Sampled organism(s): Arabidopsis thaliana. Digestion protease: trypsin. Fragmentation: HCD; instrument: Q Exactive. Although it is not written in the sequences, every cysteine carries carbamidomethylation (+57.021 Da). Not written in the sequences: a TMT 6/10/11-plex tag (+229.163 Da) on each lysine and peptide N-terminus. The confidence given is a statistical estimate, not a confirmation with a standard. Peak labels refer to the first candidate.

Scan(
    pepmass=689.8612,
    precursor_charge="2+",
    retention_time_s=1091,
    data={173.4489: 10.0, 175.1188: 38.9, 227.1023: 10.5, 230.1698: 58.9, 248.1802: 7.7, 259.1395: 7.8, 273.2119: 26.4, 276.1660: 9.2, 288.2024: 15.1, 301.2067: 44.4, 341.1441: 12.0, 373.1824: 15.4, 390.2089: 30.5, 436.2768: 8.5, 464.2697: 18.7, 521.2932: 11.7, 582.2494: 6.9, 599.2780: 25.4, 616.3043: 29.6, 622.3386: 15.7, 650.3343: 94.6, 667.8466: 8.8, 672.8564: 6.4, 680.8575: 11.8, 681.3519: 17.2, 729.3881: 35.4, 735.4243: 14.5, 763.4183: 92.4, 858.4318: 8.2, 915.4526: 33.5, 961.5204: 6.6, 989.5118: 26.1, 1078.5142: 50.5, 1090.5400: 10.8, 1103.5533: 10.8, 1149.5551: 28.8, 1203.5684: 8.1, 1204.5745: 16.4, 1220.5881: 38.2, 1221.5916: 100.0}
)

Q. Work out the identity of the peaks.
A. 650.3343 is b4, 763.4183 is b5, 230.1698 is whole tag, 1078.5142 is y9, 301.2067 is b1, 175.1188 is y1, 729.3881 is y6, 915.4526 is y8, 390.2089 is y3, 616.3043 is y5, 273.2119 is a1, 989.5118 is b7, 599.2780 is y5-NH3, 464.2697 is b2, 681.3519 is parent-NH3^2, 622.3386 is a4, 373.1824 is y3-NH3, 735.4243 is a5, 341.1441 is internal PEN, 680.8575 is parent-H2O^2, 521.2932 is b3, 1103.5533 is b8, 227.1023 is internal PE, 276.1660 is y2, 436.2768 is a2, 858.4318 is y7, 259.1395 is y2-NH3, 961.5204 is a7

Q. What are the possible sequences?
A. AYGELPENTR (99%)

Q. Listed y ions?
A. y1, y2, y3, y5, y6, y7, y8 and y9.

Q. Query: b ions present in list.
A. b1, b2, b3, b4, b5, b7 and b8.

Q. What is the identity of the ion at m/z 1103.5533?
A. m/z 1103.5533 represents b8, namely the first 8 residues (AYGELPEN), charge 1+.